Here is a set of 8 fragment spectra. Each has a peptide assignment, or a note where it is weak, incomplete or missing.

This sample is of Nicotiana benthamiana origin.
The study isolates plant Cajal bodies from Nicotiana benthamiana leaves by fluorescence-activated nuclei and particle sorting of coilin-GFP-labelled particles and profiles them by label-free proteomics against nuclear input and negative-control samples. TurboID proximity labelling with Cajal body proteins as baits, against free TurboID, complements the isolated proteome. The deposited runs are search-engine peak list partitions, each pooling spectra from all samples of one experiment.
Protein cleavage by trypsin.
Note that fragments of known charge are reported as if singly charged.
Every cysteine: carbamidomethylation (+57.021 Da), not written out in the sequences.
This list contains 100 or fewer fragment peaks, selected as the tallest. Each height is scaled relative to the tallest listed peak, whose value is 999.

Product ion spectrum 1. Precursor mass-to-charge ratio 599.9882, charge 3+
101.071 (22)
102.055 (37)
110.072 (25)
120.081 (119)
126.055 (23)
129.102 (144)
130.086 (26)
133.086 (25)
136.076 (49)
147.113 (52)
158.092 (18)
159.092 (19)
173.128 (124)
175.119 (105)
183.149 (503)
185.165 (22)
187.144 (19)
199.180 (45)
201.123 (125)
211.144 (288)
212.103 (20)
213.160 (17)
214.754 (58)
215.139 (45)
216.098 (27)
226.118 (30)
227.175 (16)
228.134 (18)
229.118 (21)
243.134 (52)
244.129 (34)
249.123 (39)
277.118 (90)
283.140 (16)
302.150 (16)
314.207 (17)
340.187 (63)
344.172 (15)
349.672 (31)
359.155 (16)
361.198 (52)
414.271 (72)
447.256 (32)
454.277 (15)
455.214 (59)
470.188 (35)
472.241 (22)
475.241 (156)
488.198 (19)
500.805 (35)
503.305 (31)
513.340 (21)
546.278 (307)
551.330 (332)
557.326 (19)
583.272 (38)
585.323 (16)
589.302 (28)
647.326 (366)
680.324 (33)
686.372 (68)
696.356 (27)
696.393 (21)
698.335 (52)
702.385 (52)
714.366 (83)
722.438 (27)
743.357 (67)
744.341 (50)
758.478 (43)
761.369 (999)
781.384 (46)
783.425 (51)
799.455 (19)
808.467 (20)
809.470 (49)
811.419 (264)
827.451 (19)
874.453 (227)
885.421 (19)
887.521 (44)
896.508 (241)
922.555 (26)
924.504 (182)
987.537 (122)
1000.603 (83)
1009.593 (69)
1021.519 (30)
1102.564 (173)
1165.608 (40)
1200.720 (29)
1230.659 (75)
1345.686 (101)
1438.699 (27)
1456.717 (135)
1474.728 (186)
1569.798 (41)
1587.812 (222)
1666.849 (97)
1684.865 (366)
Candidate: not identified
Precursor neutral mass: 1796.943 Da

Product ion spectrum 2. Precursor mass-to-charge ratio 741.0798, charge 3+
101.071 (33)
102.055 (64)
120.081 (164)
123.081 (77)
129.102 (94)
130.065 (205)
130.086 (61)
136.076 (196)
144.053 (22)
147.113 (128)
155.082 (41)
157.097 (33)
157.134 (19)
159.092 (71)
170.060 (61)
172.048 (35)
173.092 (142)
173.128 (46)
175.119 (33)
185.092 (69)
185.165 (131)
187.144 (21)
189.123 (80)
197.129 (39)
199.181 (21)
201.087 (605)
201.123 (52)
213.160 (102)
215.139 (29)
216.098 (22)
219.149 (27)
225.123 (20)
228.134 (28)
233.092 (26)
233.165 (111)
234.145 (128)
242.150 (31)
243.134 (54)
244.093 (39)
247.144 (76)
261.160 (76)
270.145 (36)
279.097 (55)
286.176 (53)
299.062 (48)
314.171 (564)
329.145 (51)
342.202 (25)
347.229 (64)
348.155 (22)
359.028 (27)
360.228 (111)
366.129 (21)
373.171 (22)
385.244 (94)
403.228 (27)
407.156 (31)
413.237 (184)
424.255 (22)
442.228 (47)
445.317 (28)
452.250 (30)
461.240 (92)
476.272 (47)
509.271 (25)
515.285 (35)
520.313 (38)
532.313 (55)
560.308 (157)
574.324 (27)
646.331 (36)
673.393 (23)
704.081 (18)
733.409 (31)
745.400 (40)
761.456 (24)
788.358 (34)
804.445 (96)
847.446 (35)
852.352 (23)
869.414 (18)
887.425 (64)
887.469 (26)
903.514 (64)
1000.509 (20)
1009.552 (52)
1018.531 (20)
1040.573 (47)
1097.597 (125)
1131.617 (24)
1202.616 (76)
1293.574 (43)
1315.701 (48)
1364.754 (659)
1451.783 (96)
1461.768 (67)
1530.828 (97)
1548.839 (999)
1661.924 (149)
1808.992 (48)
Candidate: AELVFIPSPGLGHVASAVEISK (confidence 99%)
Intensity explained: 72%; Precursor neutral mass: 2220.218 Da; Residues the ladder does not order: A1-E2, P9-L11, S16-V18
Assigned peaks: 102.06 (imm. E) | 120.08 (imm. F) | 129.10 (y1-H2O) | 130.09 (y1-NH3) | 147.11 (y1) | 155.08 (internal-PG) | 157.10 (internal-PS-CO) | 173.09 (a2) | 173.13 (internal-IS-CO) | 185.09 (internal-PS) | 185.17 (internal-LV-CO) | 201.09 (b2) | 201.12 (internal-IS) | 213.16 (internal-LV) | 215.14 (internal-EL-CO) | 219.15 (internal-VF-CO) | 225.12 (internal-EL-H2O) | 228.13 (internal-GLG) | 233.17 (internal-FI-CO) | 234.15 (y2) | 243.13 (internal-EL) | 247.14 (internal-VF) | 261.16 (internal-FI) | 286.18 (a3) | 314.17 (b3) | 342.20 (internal-ELV) | 347.23 (y3) | 360.23 (internal-LVF) | 385.24 (a4) | 413.24 (b4) | 452.25 (internal-PSPGL) | 476.27 (y4) | 509.27 (internal-PSPGLG) | 532.31 (a5) | 560.31 (b5) | 673.39 (b6) | 733.41 (y7) | 804.45 (y8) | 903.51 (y9) | 1040.57 (y10) | 1097.60 (y11) | 1364.75 (y14) | 1451.78 (y15) | 1530.83 (y16-H2O) | 1548.84 (y16) | 1661.92 (y17) | 1808.99 (y18)

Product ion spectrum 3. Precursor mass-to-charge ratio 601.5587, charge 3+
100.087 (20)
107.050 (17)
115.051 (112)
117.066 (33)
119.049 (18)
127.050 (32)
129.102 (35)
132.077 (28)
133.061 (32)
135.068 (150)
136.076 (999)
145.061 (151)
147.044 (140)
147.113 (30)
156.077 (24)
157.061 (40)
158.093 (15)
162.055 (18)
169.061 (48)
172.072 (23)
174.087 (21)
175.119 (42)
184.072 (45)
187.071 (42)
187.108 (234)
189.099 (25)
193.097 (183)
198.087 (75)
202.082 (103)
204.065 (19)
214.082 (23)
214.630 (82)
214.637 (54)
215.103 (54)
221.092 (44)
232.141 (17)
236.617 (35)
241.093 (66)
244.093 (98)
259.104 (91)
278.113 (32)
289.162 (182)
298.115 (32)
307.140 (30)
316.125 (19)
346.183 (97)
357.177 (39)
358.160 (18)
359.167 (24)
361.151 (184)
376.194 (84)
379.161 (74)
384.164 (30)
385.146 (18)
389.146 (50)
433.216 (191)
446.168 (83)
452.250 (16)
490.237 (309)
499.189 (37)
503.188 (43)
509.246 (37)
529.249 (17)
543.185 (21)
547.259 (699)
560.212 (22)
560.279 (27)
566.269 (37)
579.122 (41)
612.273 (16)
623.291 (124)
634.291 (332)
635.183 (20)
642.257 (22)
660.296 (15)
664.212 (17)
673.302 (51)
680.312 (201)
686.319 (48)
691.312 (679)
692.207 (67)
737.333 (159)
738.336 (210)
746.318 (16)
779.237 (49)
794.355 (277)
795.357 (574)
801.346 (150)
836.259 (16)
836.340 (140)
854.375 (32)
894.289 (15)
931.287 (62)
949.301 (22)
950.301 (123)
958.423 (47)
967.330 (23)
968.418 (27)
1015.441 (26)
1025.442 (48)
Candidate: unknown
Precursor neutral mass: 1801.654 Da

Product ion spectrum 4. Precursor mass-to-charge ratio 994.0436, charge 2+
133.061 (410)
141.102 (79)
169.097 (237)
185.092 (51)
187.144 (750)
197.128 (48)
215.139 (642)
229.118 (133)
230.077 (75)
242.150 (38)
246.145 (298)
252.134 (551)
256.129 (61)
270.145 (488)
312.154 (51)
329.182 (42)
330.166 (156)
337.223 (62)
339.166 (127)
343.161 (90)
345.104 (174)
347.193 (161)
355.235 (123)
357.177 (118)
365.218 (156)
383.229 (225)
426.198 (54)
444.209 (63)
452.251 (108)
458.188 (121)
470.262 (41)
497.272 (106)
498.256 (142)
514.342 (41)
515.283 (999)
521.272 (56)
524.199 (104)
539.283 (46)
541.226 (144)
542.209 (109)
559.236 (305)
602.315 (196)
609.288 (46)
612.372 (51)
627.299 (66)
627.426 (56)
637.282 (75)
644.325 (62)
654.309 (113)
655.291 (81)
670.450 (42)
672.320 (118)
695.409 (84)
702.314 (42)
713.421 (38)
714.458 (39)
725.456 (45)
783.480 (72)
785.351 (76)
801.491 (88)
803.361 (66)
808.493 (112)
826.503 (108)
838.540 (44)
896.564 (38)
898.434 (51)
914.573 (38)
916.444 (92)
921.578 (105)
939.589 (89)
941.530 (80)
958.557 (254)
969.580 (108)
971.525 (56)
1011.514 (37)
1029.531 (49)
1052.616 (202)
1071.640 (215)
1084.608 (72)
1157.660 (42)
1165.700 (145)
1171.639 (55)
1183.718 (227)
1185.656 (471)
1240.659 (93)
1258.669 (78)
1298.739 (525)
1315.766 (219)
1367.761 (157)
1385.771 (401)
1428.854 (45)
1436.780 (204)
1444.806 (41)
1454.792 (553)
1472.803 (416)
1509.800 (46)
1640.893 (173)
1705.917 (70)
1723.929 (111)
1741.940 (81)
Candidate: unassigned
Precursor neutral mass: 1986.073 Da

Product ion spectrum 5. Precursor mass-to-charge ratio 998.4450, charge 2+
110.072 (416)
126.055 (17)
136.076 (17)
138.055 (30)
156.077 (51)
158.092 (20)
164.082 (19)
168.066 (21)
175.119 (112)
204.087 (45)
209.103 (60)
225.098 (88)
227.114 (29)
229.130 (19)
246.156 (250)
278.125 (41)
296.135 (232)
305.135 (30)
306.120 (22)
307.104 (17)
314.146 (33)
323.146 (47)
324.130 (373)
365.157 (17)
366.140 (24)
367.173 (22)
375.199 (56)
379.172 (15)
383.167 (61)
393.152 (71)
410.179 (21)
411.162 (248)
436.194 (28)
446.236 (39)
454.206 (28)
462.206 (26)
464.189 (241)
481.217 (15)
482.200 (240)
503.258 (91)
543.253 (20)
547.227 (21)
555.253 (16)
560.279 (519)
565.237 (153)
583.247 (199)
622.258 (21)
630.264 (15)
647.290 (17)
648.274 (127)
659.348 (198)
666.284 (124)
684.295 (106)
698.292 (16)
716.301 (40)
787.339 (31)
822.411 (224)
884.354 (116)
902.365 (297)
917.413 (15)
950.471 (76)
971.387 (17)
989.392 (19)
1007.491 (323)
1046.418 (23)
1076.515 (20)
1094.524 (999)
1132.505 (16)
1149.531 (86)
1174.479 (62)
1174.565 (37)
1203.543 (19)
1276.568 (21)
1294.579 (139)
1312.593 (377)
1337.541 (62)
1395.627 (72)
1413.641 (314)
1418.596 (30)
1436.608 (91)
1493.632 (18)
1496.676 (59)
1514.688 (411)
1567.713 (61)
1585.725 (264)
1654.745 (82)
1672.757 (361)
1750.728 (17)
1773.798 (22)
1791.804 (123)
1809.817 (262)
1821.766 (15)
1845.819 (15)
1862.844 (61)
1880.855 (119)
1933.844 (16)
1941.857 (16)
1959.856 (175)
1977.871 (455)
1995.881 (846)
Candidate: unidentified
Precursor neutral mass: 1994.875 Da

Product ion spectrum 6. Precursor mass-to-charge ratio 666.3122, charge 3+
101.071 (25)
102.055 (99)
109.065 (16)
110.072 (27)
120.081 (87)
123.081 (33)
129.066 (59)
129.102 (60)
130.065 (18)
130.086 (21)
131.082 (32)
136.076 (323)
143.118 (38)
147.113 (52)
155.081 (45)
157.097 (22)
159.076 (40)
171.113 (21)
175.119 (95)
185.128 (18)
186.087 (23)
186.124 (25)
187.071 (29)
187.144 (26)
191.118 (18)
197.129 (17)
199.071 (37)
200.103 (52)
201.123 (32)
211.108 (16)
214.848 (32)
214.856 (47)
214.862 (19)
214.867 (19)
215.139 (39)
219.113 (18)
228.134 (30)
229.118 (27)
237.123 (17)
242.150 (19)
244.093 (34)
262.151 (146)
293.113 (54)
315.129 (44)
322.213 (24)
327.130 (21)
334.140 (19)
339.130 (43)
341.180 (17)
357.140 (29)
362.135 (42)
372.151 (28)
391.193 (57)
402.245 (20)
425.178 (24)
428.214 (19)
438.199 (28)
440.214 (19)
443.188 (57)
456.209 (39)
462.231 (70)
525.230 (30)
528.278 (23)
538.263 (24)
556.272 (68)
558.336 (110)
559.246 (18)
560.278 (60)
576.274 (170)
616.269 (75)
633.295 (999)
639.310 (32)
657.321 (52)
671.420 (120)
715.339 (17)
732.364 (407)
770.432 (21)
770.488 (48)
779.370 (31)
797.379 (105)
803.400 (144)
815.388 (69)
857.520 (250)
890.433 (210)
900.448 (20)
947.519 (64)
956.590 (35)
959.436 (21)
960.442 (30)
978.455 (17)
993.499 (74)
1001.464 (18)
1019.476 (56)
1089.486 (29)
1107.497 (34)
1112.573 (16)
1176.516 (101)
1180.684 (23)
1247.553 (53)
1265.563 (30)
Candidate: unidentified
Precursor neutral mass: 1995.915 Da

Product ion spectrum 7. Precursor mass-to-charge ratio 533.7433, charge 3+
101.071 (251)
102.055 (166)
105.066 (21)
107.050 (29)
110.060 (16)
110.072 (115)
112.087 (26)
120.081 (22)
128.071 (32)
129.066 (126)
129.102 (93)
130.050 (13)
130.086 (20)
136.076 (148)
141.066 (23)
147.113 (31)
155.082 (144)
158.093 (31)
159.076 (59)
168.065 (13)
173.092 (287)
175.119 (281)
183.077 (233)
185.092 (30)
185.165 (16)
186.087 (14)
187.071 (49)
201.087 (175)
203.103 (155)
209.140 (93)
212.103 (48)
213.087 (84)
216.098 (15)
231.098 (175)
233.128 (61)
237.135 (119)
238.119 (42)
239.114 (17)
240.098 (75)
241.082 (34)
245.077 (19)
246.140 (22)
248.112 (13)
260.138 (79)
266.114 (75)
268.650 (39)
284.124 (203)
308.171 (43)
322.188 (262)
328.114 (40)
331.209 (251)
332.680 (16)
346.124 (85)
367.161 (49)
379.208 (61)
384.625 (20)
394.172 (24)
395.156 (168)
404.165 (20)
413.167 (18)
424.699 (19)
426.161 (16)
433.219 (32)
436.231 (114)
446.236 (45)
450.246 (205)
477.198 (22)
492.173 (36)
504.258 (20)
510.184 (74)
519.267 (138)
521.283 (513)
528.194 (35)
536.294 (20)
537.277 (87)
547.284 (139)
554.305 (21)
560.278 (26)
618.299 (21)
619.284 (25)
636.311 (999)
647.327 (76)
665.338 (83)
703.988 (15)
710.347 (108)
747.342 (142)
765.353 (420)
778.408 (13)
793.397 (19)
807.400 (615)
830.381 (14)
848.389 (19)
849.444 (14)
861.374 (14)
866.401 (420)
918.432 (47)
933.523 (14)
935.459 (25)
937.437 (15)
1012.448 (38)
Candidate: not identified
Precursor neutral mass: 1598.208 Da

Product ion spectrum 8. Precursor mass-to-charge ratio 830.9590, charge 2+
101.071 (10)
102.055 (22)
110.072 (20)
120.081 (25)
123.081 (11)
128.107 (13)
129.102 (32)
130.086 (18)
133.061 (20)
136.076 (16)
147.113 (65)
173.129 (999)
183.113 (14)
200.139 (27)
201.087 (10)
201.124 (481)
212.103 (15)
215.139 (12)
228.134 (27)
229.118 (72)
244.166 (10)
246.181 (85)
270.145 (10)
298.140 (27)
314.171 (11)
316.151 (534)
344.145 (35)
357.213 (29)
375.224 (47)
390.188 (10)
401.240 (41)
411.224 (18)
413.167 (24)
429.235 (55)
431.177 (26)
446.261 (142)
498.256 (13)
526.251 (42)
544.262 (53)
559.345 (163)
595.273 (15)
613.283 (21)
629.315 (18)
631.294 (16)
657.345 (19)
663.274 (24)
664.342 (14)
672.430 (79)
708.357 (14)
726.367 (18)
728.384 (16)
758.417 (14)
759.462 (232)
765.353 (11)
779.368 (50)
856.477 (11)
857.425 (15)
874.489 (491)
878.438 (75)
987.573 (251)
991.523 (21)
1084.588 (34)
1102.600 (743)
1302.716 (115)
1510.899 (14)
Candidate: no peptide assigned
Precursor neutral mass: 1659.903 Da